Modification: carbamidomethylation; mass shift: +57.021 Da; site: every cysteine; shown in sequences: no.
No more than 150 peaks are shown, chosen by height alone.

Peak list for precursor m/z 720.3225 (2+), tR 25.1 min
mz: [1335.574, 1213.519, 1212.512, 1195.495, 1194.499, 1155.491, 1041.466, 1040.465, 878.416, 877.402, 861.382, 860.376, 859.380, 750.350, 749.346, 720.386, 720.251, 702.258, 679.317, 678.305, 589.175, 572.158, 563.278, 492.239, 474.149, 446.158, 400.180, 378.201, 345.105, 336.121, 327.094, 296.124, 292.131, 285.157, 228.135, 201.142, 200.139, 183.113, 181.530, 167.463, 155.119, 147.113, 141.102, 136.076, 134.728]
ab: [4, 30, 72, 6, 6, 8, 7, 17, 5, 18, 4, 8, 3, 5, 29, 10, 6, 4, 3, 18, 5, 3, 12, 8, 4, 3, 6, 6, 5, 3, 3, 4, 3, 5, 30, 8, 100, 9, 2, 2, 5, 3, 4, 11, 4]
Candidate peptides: {"NIGDYQADANSGSK": "99%"}
Mods: none
Molecular formula: C58H90N18O25
Intensity explained: 83%
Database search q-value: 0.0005
Source protein: tripeptidyl-peptidase II (AO090011000235, Q2U0Z5)
Organism: Aspergillus oryzae
Specificity: one end was not made by the enzyme
Stretches of unproven order: N1-I2, S11-S13
Annotated peaks: 200.139 (a2); 1212.512 (y12); 228.135 (b2); 1213.519 (y12 M+1); 749.346 (y8); 678.305 (y7); 877.402 (y9); 1040.465 (y10); 563.278 (y6); 136.076 (imm. Y); 1155.491 (y11); 860.376 (y9-NH3); 492.239 (y5); 201.142 (a2 M+1); 1041.466 (y10 M+1); 378.201 (y4); 1194.499 (y12-H2O); 1195.495 (y12-H2O M+1); 400.180 (b4); 750.350 (y8 M+1); 285.157 (b3); 861.382 (y9-NH3 M+1); 292.131 (YQ internal); 147.113 (y1); 336.121 (GDY internal)

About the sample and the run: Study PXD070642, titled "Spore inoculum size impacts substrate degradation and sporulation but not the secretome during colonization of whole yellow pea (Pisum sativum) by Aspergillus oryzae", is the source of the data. Species listed for the study: Lathyrus oleraceus and Aspergillus oryzae RIB40. Aqueous extracts of colonized peas; SDC lysis, TCEP/CAA reduction-alkylation, Lys-C/trypsin digestion, C18 cleanup; nanoLC C18 85 min gradient, Orbitrap Exploris 480 DDA HCD, technical triplicates. The sample: material: aqueous extract of colonized pea; time: 7 days; medium: whole yellow pea (solid-state fermentation). Enzyme used for proteolysis: trypsin. The data come from Orbitrap Exploris 480.